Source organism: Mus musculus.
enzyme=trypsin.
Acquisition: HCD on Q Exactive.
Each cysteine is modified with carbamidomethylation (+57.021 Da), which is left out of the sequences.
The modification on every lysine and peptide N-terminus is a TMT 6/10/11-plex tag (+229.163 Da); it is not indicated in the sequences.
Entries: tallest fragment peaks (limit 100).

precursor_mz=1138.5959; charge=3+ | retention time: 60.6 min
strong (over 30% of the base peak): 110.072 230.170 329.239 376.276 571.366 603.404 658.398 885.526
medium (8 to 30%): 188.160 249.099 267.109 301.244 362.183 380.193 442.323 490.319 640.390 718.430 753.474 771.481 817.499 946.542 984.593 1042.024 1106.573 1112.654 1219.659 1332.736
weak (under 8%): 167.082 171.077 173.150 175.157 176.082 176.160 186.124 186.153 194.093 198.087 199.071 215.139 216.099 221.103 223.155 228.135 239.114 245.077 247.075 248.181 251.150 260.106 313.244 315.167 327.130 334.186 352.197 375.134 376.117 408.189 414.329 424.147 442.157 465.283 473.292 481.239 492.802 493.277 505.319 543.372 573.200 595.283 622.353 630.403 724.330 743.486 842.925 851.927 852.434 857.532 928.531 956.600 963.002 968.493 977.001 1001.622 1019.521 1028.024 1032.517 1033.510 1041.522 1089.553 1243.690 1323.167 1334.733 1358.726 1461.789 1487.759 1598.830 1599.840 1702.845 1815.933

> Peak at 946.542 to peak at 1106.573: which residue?
That is a gap of 160.031, so it matches cysteine (C) with carbamidomethylation (residue mass 160.031).

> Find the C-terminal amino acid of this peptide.
Lysine [K].

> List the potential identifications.
* VLESINVQMDENTLHEILCEVDLNK | 0.99

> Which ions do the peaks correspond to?
whole tag: 230.17
y3: 603.40
immonium H: 110.07
b6: 885.53
y1: 376.28
b1: 329.24
b3: 571.37
b4: 658.40
b7: 984.59
y2: 490.32
b5: 771.48
y4: 718.43
a1: 301.24
b2: 442.32
y7: 1106.57
HE internal: 267.11
LHE internal: 380.19
y5: 817.50
b8: 1112.65
y8: 1219.66
LHE-H2O internal: 362.18
b16 2+ isotope: 1042.02
y9: 1332.74
HE-H2O internal: 249.10
b5-H2O: 753.47
b4-H2O: 640.39
y6: 946.54
b10: 1358.73
b16 2+: 1041.52
NT internal: 216.10
LH internal: 251.15
y10: 1461.79
y7-NH3: 1089.55
HE-CO internal: 239.11
IN internal: 228.14
b11: 1487.76
a3: 543.37
a6: 857.53
b15 2+: 977.00
y2-NH3: 473.29
NT-H2O internal: 198.09
QMD internal: 375.13
a4: 630.40
b9: 1243.69
LHEI internal: 493.28
TLHE internal: 481.24
a5: 743.49
b15-NH3 2+: 968.49
DE internal: 245.08
TL internal: 215.14
MDE internal: 376.12
LH-CO internal: 223.16
b13: 1702.85
QM internal: 260.11
b16-H2O 2+: 1032.52
y6-H2O: 928.53
y11 isotope: 1599.84
y15-H2O 2+: 1019.52
a2: 414.33
b14: 1815.93
SIN internal: 315.17
TLH internal: 352.20
a7: 956.60
y11: 1598.83
TLH-H2O internal: 334.19
MD internal: 247.08

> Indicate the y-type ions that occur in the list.
y1, y2, y3, y4, y5, y6, y7, y8, y9, y10 and y11.